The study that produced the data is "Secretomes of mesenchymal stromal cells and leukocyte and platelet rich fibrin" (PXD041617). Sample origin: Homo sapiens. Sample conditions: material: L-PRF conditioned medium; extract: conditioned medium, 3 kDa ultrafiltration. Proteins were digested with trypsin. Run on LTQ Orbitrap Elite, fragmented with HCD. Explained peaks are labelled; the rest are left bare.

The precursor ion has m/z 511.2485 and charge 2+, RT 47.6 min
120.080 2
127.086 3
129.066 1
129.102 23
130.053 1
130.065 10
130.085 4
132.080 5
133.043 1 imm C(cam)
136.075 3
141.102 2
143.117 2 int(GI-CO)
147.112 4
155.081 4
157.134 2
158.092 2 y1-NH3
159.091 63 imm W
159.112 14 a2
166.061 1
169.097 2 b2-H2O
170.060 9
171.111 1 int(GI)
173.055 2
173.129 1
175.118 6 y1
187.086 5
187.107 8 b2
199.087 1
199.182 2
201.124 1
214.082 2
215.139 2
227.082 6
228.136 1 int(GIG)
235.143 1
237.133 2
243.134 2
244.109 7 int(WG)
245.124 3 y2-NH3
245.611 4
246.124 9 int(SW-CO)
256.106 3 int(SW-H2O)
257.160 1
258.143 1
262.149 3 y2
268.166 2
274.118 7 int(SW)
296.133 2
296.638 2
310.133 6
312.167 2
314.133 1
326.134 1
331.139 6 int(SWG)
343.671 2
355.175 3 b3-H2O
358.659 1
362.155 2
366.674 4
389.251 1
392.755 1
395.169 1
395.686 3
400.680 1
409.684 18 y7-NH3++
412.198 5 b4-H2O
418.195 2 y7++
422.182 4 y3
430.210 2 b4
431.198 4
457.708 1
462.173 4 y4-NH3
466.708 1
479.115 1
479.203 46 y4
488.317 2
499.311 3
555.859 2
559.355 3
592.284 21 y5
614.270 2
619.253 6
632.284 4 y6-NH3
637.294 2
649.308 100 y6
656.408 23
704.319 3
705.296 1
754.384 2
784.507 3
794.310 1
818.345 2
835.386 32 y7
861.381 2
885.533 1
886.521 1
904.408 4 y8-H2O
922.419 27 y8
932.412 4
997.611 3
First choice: VSWGIGC(+57.02)SR
Confidence in the match: 0.99
Theoretical neutral mass: 1020.4811 Da
Share of listed intensity explained: 66%
Protein match: Complement C1r subcomponent (C1R, P00736)
Protein's organism: Homo sapiens
Measured neutral mass: 1020.482 Da